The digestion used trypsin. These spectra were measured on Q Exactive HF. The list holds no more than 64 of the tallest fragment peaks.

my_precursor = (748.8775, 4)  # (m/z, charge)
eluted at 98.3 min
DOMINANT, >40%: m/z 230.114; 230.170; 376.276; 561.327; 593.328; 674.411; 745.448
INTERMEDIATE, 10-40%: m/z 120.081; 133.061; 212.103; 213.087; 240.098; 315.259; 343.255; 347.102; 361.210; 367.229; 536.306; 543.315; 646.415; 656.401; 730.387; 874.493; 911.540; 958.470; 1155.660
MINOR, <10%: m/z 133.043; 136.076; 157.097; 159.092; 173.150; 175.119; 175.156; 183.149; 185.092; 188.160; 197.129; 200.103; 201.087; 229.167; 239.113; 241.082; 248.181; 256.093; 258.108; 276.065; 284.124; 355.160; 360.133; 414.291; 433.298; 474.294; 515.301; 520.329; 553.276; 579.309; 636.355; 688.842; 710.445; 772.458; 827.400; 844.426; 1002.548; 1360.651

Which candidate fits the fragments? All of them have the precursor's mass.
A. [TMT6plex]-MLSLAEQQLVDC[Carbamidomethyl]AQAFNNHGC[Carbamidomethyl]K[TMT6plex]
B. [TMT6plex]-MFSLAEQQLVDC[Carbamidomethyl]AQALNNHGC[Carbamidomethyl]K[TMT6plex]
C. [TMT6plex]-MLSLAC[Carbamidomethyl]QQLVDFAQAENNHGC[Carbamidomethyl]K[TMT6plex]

A

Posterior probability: 99%
What each peak is: 120.081 -> immonium F, 133.043 -> immonium C(cam), 200.103 -> int(AQ), 201.087 -> int(AE), 230.114 -> int(EQ-CO), 230.170 -> cleaved tag, 240.098 -> int(EQ-H2O), 258.108 -> int(EQ), 276.065 -> int(DC[Carbamidomethyl]), 347.102 -> int(DC[Carbamidomethyl]A), 360.133 -> int(C[Carbamidomethyl]AQ), 361.210 -> b1, 376.276 -> y1, 474.294 -> b2, 536.306 -> y2, 543.315 -> b3-H2O, 553.276 -> y7++, 561.327 -> b3, 593.328 -> y3, 646.415 -> a4, 656.401 -> b4-H2O, 674.411 -> b4, 730.387 -> y4, 745.448 -> b5, 827.400 -> y5-NH3, 844.426 -> y5, 874.493 -> b6, 958.470 -> y6, 1002.548 -> b7